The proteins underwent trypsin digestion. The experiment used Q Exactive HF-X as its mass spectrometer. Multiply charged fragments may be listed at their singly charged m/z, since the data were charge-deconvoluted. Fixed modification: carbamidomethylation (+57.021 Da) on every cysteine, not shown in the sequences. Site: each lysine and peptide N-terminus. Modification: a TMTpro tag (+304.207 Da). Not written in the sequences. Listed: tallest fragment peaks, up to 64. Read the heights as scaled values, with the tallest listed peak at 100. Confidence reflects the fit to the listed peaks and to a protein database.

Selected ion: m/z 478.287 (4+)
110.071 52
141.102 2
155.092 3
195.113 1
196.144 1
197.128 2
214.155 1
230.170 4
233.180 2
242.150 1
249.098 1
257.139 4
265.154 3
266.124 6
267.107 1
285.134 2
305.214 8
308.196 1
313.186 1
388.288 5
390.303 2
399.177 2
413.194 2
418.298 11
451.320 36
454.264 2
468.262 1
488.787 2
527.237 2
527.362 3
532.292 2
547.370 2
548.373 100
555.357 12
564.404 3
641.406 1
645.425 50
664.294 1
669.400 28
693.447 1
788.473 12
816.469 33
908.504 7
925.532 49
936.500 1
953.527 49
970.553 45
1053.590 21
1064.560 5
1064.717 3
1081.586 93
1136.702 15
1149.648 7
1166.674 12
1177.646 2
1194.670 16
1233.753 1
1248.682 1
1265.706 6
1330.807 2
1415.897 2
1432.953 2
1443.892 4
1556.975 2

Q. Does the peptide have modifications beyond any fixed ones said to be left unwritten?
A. No.

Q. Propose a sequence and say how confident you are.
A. LHNFHQLAPPK, 0.99

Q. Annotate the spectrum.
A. {"110.071": "Imm-H", "195.113": "internal PP", "214.155": "internal QL-CO", "242.150": "internal QL", "257.139": "internal FH-CO", "266.124": "internal HQ", "285.134": "internal FH", "305.214": "intact tag", "313.186": "internal QLA", "390.303": "a1", "399.177": "internal HNF", "413.194": "internal FHQ", "418.298": "b1", "451.320": "y1", "468.262": "b5-H2O^2", "527.237": "internal NFHQ", "527.362": "a2", "532.292": "b6-H2O^2", "548.373": "y2", "555.357": "b2", "641.406": "a3", "645.425": "y3", "669.400": "b3", "788.473": "a4", "816.469": "b4", "925.532": "a5", "936.500": "b5-NH3", "953.527": "b5", "1053.590": "a6", "1064.560": "b6-NH3", "1081.586": "b6", "1166.674": "a7", "1177.646": "b7-NH3", "1194.670": "b7", "1248.682": "b8-NH3", "1265.706": "b8"}

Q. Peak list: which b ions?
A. b1, b2, b3, b4, b5, b6, b7 and b8.

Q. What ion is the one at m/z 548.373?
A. That's y2 at m/z 548.373, in other words the last 2 residues (PK), charge 1+.